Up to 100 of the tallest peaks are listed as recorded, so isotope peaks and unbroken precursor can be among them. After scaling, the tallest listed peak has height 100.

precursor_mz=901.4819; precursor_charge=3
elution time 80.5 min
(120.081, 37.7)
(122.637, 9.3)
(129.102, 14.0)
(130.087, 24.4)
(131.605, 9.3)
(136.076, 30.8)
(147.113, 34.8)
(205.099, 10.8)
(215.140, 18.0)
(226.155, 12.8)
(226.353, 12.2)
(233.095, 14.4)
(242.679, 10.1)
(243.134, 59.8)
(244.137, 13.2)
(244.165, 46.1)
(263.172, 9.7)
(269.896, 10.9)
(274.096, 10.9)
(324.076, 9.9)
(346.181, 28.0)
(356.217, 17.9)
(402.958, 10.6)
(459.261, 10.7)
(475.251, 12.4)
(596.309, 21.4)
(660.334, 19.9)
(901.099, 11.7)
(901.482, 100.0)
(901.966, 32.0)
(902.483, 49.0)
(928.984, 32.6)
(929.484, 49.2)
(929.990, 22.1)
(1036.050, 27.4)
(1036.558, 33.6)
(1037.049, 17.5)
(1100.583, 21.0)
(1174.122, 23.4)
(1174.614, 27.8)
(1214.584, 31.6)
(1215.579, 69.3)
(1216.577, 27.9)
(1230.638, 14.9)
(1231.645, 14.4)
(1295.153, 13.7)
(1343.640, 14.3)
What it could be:
1. IEIFQTLPVREPSPPSIHGQPSSGK picked at isotope +1 (confidence 0.45)
2. IEIFQ(deam)TLPVREPSPPSIHGQPSSGK (confidence 0.45)
Either deamidation, or the instrument picked a heavier isotope.
From protein: Neural cell adhesion molecule 2 (NCAM2, O15394) | Location: 583-607 | Organism: Homo sapiens | Measured neutral mass: 2701.424 Da (M+1 peak)
Annotation for the leading candidate:
120.081	imm F
129.102	y1-H2O+
130.087	y1-NH3+
147.113	y1+
215.140	a2+
243.134	b2+
244.137	b2+ 13C
356.217	b3+
475.251	y5+
596.309	y12++
660.334	y7+
928.984	y18++
929.484	y18++ 13C
929.990	y18++ 13C2
1036.050	y20++
1036.558	y20++ 13C

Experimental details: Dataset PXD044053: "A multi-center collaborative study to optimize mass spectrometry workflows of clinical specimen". The material is from Homo sapiens. The sample was digested using trypsin. Ions fragmented via HCD.